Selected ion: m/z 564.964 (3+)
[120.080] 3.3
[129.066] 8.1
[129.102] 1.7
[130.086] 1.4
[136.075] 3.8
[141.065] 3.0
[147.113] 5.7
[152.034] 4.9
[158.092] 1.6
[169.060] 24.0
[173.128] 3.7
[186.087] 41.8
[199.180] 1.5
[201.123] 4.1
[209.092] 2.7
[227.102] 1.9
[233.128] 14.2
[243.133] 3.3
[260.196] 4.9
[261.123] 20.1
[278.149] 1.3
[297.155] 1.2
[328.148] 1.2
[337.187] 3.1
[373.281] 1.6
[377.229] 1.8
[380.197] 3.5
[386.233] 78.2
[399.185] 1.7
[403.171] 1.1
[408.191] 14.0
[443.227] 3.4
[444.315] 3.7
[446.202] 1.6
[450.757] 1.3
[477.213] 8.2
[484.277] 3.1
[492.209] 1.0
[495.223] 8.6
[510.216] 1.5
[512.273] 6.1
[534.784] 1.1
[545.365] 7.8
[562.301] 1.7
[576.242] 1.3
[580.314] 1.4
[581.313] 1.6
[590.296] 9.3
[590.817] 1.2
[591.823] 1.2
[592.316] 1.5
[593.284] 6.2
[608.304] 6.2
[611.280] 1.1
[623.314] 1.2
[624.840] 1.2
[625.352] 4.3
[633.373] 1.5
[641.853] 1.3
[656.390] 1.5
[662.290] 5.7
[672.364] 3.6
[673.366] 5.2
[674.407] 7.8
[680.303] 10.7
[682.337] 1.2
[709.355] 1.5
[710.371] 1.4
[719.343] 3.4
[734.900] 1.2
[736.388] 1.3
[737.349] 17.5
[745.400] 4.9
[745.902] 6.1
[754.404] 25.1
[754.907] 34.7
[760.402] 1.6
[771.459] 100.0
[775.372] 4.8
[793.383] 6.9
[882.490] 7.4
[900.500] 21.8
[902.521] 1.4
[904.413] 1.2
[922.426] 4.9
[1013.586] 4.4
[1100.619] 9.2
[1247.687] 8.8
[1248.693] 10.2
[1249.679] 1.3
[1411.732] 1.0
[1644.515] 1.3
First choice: GQPYFSIEPETAIIK
ID confidence: very strong
Also possible: none in contention
Modifications: none; Calculated mass: 1691.8770 Da; Intensity explained: 85%; Source protein: Cadherin-8 (CDH8, P55286); Position in protein: 212-226; Protein's organism: Homo sapiens; Measured neutral mass: 1691.870 Da; Order not fixed by the main ion series: G1-Q2, P3-Y4
Peak labels: F immonium at 120.08, y1-H2O at 129.10, y1-NH3 at 130.09, Y immonium at 136.08, y1 at 147.11, a2 at 158.09, b2-NH3 at 169.06, int(SI-CO) at 173.13, b2 at 186.09, int(SI) at 201.12, int(EP-H2O) at 209.09, int(EP) at 227.10, int(PY-CO) at 233.13, int(IE) at 243.13, y2 at 260.20, int(PY) at 261.12, int(PET) at 328.15, y3 at 373.28, y7-H2O++ at 377.23, y7++ at 386.23, int(PETA) at 399.19, int(PYF) at 408.19, y4 at 444.32, b4 at 446.20, y8++ at 450.76, int(PYFS) at 495.22, int(PETAI) at 512.27, y5 at 545.37, b5-NH3 at 576.24, int(PYFSI) at 608.30, int(PETAII) at 625.35, y6-H2O at 656.39, b6-H2O at 662.29, y6 at 674.41, b6 at 680.30, int(PYFSIE) at 737.35, y13-H2O++ at 745.40, y13-H2O++ isotope at 745.90, y13++ at 754.40, y13++ isotope at 754.91, y7 at 771.46, b7-H2O at 775.37, b7 at 793.38, y8-H2O at 882.49, y8 at 900.50, b8-H2O at 904.41, b8 at 922.43, y9 at 1013.59, y10 at 1100.62, y11 at 1247.69, y11 isotope at 1248.69

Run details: The sample originates from Homo sapiens. The fragmentation method was HCD.